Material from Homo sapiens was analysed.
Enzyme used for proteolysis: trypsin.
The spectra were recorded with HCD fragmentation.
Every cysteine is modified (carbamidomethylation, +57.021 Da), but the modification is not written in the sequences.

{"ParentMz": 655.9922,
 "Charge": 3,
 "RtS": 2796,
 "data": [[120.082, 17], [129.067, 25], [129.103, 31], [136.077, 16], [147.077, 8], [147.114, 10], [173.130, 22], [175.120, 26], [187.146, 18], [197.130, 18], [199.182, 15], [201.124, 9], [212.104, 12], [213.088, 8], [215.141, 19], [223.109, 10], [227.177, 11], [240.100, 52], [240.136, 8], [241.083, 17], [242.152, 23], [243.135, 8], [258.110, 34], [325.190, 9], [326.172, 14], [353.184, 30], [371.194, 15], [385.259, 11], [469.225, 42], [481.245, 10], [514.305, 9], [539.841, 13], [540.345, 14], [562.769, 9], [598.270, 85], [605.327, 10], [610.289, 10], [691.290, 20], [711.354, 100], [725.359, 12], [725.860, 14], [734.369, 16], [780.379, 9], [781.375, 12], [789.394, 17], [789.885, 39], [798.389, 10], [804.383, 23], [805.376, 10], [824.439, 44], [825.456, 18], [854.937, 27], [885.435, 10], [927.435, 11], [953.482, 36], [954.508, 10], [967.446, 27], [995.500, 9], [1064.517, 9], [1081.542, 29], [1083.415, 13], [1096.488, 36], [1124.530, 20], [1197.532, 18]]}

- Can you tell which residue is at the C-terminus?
  R = arginine.

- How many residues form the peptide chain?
  A total of 15 residues.

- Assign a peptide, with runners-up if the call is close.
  {"EQLQEEKQELLEYMR": "99%"}

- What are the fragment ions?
  - 711.354: y5+
- 598.270: y4+
- 240.100: b2-H2O+
- 824.439: y6+
- 469.225: y3+
- 789.885: y12-NH3++
- 953.482: y7+
- 258.110: b2+
- 353.184: b3-H2O+
- 1081.542: y8+
- 854.937: y13++
- 175.120: y1+
- 242.152: int QL
- 1124.530: b9-H2O+
- 215.141: int EL-CO
- 241.083: b2-NH3+
- 789.394: y12-H2O++
- 136.077: immonium Y
- 734.369: y11++
- 199.182: int LL-CO
- 371.194: b3+
- 725.860: y11-NH3++
- 725.359: y11-H2O++
- 227.177: int LL
- 481.245: b4-H2O+
- 798.389: y12++
- 605.327: y9++
- 610.289: b5-H2O+
- 885.435: b7+
- 1064.517: y8-NH3+
- 562.769: b9-H2O++
- 243.135: int EL

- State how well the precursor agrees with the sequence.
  +1.7 ppm, based on a calculated m/z of 655.9911.

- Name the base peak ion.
  Ion: y5+. m/z: 711.354. Corresponds to the last 5 residues (LEYMR), charge 1+.

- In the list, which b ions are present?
  b2, b3 and b7.

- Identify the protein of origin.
  Calcium-binding and coiled-coil domain-containing protein 1 (CALCOCO1, Q9P1Z2), residues 487 to 501.